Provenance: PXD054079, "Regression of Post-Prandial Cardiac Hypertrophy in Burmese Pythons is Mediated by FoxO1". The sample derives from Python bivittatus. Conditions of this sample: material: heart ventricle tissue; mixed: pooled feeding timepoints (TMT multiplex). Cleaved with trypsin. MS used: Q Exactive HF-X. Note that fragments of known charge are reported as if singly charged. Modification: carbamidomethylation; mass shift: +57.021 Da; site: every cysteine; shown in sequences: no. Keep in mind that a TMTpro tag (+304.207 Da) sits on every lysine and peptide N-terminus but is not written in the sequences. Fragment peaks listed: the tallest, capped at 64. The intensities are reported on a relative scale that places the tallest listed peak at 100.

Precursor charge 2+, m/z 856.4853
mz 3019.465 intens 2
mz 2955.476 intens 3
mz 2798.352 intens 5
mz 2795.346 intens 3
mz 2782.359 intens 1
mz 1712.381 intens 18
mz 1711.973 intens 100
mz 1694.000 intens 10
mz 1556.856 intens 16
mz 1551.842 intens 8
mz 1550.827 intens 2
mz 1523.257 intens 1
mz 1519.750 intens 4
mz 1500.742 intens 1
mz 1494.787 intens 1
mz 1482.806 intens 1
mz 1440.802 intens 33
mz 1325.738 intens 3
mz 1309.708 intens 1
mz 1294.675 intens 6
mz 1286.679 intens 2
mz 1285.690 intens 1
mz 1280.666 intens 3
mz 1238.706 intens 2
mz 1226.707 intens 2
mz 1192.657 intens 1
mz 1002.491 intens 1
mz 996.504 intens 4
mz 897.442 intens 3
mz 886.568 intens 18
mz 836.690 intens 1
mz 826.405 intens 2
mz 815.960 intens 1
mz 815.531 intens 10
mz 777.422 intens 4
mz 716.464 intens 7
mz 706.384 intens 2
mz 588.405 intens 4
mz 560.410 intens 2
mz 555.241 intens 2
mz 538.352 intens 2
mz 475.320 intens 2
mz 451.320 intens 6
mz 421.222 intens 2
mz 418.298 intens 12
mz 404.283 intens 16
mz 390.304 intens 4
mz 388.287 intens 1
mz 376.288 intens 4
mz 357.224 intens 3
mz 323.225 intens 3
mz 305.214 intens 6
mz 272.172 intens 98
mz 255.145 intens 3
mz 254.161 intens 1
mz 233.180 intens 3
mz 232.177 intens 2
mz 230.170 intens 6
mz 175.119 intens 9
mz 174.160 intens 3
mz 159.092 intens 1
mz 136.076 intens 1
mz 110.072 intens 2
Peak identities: 175.119: y1 +R; 272.172: y2 +P; 826.405: y7; 897.442: y8 +A; 996.504: y9 +V; 1294.675: y12 +GLQ; 418.298: b1 +I; 475.320: b2 +G; 588.405: b3 +L; 716.464: b4 +Q; 815.531: b5 +V; 886.568: b6 +A; 1226.707: b9 +PNE; 1440.802: b11 +VD; 254.161: y2-H2O; 255.145: y2-NH3; 390.304: a1; 560.410: a3; 1711.973: prec; 555.241: internal PNEVD; 305.214: tag ion
Leading candidate: IGLQVAPNEVDPR [99%]
Molecular formula: C69[13C]7H127N19[15N]2O23 | Cleavages seen: 9 of 12 | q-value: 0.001 | Protein: E3 ubiquitin-protein ligase (UBR1, A0A9F2QUE3) | Position in protein: 1361-1373 | Organism: Python bivittatus | Order not fixed by the main ion series: P7-E9, V10-D11